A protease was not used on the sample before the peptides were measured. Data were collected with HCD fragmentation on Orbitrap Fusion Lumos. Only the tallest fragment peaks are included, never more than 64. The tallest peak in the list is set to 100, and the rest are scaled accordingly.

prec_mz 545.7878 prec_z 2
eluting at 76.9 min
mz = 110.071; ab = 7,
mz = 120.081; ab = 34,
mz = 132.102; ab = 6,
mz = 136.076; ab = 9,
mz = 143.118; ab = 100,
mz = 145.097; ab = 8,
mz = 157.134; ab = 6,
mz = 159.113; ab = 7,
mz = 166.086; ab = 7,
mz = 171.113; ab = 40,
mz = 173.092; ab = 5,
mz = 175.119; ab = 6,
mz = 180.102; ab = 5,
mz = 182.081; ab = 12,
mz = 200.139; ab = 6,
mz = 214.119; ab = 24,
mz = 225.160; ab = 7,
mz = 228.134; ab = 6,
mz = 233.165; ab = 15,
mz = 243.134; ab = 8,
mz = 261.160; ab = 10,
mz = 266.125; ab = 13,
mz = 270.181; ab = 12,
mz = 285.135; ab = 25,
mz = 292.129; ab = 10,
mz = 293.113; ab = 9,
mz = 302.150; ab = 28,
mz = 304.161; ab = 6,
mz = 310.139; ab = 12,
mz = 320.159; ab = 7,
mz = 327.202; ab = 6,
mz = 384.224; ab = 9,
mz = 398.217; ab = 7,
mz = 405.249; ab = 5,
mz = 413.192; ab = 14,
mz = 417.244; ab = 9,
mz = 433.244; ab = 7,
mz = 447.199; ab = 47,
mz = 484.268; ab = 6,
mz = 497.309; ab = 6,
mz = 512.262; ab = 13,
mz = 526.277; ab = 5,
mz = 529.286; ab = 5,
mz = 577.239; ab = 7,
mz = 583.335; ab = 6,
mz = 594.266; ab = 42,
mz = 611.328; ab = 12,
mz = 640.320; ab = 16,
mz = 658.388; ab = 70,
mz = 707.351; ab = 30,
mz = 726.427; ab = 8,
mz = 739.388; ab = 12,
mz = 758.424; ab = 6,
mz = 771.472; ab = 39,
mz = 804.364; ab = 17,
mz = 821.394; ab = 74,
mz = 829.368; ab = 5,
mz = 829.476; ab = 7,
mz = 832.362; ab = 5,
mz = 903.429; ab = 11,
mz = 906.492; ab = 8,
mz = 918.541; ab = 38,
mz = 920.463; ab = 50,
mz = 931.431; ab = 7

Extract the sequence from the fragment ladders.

The neutral mass is 1089.561 Da for the 2+ precursor at m/z 545.7878.

y series, reading in from the C-terminus, initial value water plus a proton (19.018):
y1 182.081: +163.063 = Y
y2 310.139: +128.058 = Q
y3 447.199: +137.060 = H
y4 594.266: +147.067 = F
y5 707.351: +113.085 = L/I
y6 821.394: +114.043 = N
y7 920.463: +99.069 = V
What remains between the final y ion and the whole peptide (MH+)? 170.11 = a mass that would fit A + V, or G + L/I

Take a proton (1.007) as the start and read the b series from the N-terminus:
b2 171.113: +170.106 = a mass that would fit A + V, or G + L/I
b3 270.181: +99.068 = V
b4 384.224: +114.043 = N
b5 497.309: +113.085 = L/I

That gives [170.106]VNLFHQY; these steps do not settle the rest. Each L may be isoleucine.

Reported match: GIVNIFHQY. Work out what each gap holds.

The gap of 170.106 is GI, calculated 170.106.
Its calculated mass is 1089.561 Da, and the precursor gives 1089.561.

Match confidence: almost certain
Fragment matches: a2 at 143.118, y6 at 821.394, y7 at 920.463, y3 at 447.199, y4 at 594.266, b2 at 171.113, immonium F at 120.081, y5 at 707.351, int FH at 285.135, int VN at 214.119, y6-NH3 at 804.364, int IF-CO at 233.165, int FHQ at 413.192, int NIFH at 512.262, int HQ at 266.125, y1 at 182.081, b3 at 270.181, y2 at 310.139, y7-NH3 at 903.429, y2-H2O at 292.129, int IF at 261.160, immonium Y at 136.076, y2-NH3 at 293.113, b4 at 384.224, immonium H at 110.071, int IFH at 398.217, y4-NH3 at 577.239, int NI-CO at 200.139, int NI at 228.134, int IVN at 327.202, b5 at 497.309, int IFHQ at 526.277